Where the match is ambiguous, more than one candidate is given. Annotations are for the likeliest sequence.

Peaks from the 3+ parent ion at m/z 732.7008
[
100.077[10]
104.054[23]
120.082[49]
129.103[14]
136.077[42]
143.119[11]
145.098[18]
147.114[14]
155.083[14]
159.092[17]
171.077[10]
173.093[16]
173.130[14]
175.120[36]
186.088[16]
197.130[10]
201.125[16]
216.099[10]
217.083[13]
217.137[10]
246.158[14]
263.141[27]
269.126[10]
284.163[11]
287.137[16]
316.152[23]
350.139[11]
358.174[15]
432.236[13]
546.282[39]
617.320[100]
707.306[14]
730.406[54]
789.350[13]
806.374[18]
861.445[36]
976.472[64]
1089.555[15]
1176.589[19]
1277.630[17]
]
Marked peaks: 175.12 -> y1 +R; 246.16 -> y2 +A; 432.24 -> y3 +W; 546.28 -> y4 +N; 617.32 -> y5 +A; 730.41 -> y6 +I; 861.45 -> y7 +M; 976.47 -> y8 +D; 1089.56 -> y9 +L; 1176.59 -> y10 +S; 1277.63 -> y11 +T; 173.09 -> b2 +AT; 287.14 -> b3 +N; 358.17 -> b4 +A; 707.31 -> b7 +ADY; 806.37 -> b8 +V; 155.08 -> b2-H2O; 269.13 -> b3-H2O; 789.35 -> b8-NH3; 145.10 -> a2; 173.13 -> internal SL-CO; 186.09 -> internal NA; 201.13 -> internal SL; 216.10 -> internal TN; 263.14 -> internal YV; 316.15 -> internal SLD; 350.14 -> internal ADY; 104.05 -> M immonium; 136.08 -> Y immonium; 159.09 -> W immonium
Best hit: ATNAADYVLTSLDMIANWAR 0.99
PTMs: none
Neutral mass: 2195.081 Da
Residues the ladder does not order: A1-T2, A5-Y7

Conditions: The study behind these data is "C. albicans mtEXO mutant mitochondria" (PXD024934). The analysed material came from Candida albicans. Recorded for this sample: material: isolated mitochondria; extract: FASP trypsin digest. The peptides come from proteins digested with trypsin. The mass spectrometer used was LTQ Orbitrap Elite, with HCD as the fragmentation method.